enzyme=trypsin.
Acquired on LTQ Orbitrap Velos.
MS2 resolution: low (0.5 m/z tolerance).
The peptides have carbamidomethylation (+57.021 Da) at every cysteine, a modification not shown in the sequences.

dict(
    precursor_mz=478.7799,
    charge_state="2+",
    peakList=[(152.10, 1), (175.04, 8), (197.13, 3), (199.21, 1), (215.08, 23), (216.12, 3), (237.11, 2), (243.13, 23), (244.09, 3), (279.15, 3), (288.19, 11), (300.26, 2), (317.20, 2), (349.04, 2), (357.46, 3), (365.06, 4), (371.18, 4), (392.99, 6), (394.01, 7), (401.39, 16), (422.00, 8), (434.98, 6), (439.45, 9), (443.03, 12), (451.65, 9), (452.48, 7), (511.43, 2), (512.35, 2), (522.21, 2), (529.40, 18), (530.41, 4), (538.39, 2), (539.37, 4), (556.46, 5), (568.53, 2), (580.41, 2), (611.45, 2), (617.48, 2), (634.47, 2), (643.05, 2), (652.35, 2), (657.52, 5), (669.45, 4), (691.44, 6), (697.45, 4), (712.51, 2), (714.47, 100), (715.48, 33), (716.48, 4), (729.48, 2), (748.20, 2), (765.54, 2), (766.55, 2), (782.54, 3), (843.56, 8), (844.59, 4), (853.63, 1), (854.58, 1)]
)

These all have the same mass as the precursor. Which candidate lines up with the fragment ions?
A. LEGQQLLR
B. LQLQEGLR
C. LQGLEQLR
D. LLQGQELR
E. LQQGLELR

Answer: A
Matched b and y ions by option: 14 for A, 7 for B, 7 for C, 6 for D and 8 for E.

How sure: near certain
Peak annotations: 175.04: y_1, 215.08: a_2, 243.13: b_2, 288.19: y_2, 401.39: y_3, 511.43: y_4-H2O, 529.40: y_4, 530.41: y_4 M+1, 538.39: b_5-H2O, 539.37: b_5-NH3, 556.46: b_5, 652.35: b_6-NH3, 657.52: y_5, 669.45: b_6, 697.45: y_6-NH3, 714.47: y_6, 715.48: y_6 M+1, 782.54: b_7, 843.56: y_7, 844.59: y_7 M+1